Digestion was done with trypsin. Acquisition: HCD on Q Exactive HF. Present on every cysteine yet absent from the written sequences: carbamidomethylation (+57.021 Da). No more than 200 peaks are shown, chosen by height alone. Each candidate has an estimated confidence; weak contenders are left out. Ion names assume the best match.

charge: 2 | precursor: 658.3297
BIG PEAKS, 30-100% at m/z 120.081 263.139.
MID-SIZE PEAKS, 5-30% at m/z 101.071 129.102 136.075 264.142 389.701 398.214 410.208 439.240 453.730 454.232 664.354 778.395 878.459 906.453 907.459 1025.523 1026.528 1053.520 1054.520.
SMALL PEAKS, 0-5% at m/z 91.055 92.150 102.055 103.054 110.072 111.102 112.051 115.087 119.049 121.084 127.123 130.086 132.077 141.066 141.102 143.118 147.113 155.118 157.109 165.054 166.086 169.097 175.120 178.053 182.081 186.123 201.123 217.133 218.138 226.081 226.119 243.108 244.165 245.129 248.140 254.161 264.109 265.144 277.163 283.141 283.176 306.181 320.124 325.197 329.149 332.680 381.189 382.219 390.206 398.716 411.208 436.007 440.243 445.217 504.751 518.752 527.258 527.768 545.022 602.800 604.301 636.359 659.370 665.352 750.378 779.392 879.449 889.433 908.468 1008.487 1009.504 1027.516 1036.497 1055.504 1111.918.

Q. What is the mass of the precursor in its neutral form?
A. Result 1314.645 Da; calc: (m/z − 1.00728) × 2.

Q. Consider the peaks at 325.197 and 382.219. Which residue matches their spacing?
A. The separation is 57.022, consistent with glycine (G) at residue mass 57.021.

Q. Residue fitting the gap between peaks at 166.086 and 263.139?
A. The gap equals 97.053 and corresponds to proline (P), which has a residue mass of 97.053.

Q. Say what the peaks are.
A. y1 +F (166.086), y2 +P (263.139), y3 +F (410.208), b2 +RP (254.161), b3 +A (325.197), b4 +G (382.219), b5 +G (439.240), b7 +PQ (664.354), b7++ (332.680), b8 +N (778.395), b8++ (389.701), b9 +Q (906.453), b9++ (453.730), b10 +F (1053.520), y2-H2O (245.129), b8-NH3++ (381.189), b9-NH3 (889.433), b9-NH3++ (445.217), b10-NH3 (1036.497), b10-NH3++ (518.752), a7 (636.359), a9 (878.459), a10 (1025.523), int PA-CO (141.102), int PA (169.097), int PQ (226.119), int QN (243.108), int GPQ (283.141), immonium Q (101.071), immonium F (120.081), immonium F M+1 (121.084), y2 M+1 (264.142), y2 M+2 (265.144), b8++ M+1 (390.206), y3 M+1 (411.208), b5 M+1 (440.243), b9++ M+1 (454.232), b7 M+1 (665.352), b8 M+1 (779.392), b9 M+1 (907.459), b9 M+2 (908.468), a10 M+1 (1026.528), b10 M+1 (1054.520)

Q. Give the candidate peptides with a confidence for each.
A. RPAGGPQNQFPF 99%